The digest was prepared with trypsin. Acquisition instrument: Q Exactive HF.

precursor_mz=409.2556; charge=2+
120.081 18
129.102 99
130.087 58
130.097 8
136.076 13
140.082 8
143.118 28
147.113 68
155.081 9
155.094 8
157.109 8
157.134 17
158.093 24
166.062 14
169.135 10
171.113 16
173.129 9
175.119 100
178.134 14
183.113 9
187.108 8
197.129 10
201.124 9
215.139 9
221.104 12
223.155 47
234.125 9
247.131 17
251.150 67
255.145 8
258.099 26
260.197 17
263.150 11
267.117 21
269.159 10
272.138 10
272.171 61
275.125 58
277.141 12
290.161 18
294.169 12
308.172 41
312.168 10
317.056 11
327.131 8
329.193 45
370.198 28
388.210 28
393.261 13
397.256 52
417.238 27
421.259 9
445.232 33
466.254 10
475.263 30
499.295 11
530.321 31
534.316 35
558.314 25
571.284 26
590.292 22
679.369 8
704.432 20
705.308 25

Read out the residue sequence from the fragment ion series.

The 2+ precursor at m/z 409.2556 corresponds to a neutral mass of 816.497 Da.

y series, C-terminal end first, starting from the mass of water plus a proton (19.018):
y1 147.113: +128.095 = K
y2 260.197: +113.084 = L/I
y3 397.256: +137.059 = H
y4 534.316: +137.060 = H
Last y ion to MH+: 283.19 = a gap that this step does not resolve

Here is the b series, read from the N-terminus and starting from a proton (1.007):
b2 171.113: +170.106 = a gap that could be A + V, or G + L/I
b4 421.259: +250.146 = a gap that could be H + L/I
b5 558.314: +137.055 = H
What is left from the last b ion to MH+ less water: 241.18 = a gap that could be K + L/I

Between the cleavages of b 171.113 and y 534.316, by the precursor mass: 113.08 = L/I

Result: (170.106 Da)LHHLK, incomplete where a mass is shown. L stands for leucine or isoleucine, which have the same mass.

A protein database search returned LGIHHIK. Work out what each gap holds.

LG weighs 170.106, for the gap of 170.106.
Whole peptide: calculated 816.497 Da, measured 816.497.

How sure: secure
Fragment matches: 129.102 [y1-H2O], 147.113 [y1], 130.087 [y1-NH3], 397.256 [y3], 308.172 [int(GIH)], 534.316 [y4], 445.232 [int(GIHH)], 530.321 [a5], 388.210 [int(IHH)], 143.118 [a2], 558.314 [b5], 260.197 [y2], 171.113 [b2], 393.261 [a4], 421.259 [b4]